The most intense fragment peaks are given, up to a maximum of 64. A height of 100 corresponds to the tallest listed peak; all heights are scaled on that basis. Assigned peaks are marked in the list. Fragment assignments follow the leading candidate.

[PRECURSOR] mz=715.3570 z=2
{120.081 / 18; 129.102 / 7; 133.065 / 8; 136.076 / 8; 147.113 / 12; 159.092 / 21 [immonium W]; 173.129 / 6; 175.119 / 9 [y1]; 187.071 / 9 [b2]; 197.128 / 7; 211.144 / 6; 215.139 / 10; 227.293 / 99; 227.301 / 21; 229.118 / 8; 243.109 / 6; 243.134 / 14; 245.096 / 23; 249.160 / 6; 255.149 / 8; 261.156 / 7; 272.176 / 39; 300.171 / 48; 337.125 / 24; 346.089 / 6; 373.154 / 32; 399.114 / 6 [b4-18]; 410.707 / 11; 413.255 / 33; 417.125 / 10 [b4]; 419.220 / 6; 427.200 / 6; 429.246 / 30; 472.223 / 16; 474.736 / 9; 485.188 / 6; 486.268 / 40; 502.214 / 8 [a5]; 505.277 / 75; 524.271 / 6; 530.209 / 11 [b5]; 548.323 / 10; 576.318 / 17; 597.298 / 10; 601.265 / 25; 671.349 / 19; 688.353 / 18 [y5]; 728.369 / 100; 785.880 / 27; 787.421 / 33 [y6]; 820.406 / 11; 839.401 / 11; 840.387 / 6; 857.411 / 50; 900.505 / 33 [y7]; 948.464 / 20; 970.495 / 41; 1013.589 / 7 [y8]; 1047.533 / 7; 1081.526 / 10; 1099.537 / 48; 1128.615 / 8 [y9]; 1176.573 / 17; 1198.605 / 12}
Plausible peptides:
#1 AN[Deamidated]DDIIVNWVNR (prob. 90%)
Error: -0.2 ppm
Intensity explained: 14%
Bond coverage: 7 of 11
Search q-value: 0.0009
Source protein: Plastin-3 (PLS3, P13797)
Neutral mass: 1428.699 Da
Residues the ladder does not order: A1-N2, N8-N11

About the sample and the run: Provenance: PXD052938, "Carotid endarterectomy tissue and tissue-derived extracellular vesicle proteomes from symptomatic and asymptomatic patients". Derived from Homo sapiens. The digest was prepared with trypsin. Mass spectrometer Orbitrap Exploris 480, fragmentation HCD.